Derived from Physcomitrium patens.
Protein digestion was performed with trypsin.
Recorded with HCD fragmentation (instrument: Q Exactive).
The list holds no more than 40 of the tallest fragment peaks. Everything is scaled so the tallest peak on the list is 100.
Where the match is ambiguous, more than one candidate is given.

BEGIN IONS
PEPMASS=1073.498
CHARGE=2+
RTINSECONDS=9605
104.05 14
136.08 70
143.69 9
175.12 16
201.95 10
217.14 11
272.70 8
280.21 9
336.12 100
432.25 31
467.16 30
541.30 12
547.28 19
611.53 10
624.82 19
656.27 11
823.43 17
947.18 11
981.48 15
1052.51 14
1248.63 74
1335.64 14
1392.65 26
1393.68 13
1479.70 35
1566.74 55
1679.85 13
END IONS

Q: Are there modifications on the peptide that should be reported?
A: The answer is no.

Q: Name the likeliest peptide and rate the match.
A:
1. DGYMISSGSPVNDYIDSAVR (confidence 99%)

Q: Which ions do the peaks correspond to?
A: 104.05: imm. M, 136.08: imm. Y, 175.12: y1+, 336.12: b3+, 432.25: y4+, 467.16: b4+, 547.28: y5+, 624.82: y11++, 823.43: y7+, 1052.51: y9+, 1248.63: y11+, 1335.64: y12+, 1392.65: y13+, 1479.70: y14+, 1566.74: y15+, 1679.85: y16+